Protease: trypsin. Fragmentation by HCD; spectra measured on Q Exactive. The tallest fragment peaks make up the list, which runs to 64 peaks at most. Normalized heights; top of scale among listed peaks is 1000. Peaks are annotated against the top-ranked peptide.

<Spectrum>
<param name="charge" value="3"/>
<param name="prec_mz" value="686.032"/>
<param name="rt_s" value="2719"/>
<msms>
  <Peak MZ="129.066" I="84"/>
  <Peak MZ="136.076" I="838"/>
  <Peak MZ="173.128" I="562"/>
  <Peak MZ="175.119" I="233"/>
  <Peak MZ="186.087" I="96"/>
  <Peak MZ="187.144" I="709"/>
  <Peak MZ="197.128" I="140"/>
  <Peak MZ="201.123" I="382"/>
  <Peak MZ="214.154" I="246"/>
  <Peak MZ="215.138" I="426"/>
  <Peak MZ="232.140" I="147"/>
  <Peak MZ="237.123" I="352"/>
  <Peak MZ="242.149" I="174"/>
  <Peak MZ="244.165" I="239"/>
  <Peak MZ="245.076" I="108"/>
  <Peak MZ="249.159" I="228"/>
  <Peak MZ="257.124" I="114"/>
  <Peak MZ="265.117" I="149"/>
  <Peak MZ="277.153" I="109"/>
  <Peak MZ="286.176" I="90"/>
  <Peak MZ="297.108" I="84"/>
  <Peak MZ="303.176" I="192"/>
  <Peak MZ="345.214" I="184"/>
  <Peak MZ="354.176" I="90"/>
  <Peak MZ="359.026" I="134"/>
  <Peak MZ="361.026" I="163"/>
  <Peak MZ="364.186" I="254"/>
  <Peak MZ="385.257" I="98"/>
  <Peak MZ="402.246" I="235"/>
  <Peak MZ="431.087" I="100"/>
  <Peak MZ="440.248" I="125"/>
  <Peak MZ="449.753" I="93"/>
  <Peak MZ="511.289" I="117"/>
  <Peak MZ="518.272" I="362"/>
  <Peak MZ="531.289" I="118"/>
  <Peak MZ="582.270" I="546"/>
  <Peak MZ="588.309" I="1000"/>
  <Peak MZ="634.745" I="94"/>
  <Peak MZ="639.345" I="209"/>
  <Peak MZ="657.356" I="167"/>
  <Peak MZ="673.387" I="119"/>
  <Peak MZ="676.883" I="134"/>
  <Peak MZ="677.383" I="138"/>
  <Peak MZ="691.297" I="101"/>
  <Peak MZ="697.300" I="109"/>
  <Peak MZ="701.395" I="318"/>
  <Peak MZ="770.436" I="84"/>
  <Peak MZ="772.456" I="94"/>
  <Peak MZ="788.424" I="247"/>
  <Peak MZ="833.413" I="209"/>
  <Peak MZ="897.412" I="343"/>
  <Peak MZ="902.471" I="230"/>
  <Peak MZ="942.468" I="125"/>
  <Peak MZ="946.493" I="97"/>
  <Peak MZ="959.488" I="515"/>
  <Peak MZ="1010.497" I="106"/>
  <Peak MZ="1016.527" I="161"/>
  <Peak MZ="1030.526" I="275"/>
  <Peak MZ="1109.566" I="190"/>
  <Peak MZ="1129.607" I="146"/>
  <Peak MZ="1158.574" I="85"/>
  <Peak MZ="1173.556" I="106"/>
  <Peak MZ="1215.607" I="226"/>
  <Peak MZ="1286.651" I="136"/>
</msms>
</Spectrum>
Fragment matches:
| m/z | ion |
|---|---|
| 175.119 | y1+ |
| 232.140 | y2+ |
| 303.176 | y3+ |
| 402.246 | y4+ |
| 531.289 | y5+ |
| 588.309 | y6+ |
| 701.395 | y7+ |
| 788.424 | y8+ |
| 902.471 | y9+ |
| 959.488 | y10+ |
| 1030.526 | y11+ |
| 1158.574 | y13+ |
| 1215.607 | y14+ |
| 1286.651 | y15+ |
| 215.138 | b2+ |
| 286.176 | b3+ |
| 657.356 | b8+ |
| 770.436 | b9+ |
| 942.468 | y10-NH3+ |
| 197.128 | b2-H2O+ |
| 440.248 | b5-H2O+ |
| 511.289 | b6-H2O+ |
| 639.345 | b8-H2O+ |
| 187.144 | a2+ |
| 129.066 | int AG |
| 173.128 | int SI-CO |
| 186.087 | int AGG |
| 201.123 | int SI |
| 242.149 | int GAI |
| 257.124 | int AGGA |
Likeliest peptide: TLATAAGAIAGGAAGNSIGEVAGR
Posterior probability: 0.99
PTMs: none | Calculated mass: 2055.0709 Da | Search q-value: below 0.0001 | Order not shown by the fragments: T1-L2, T4-A8, G12-A13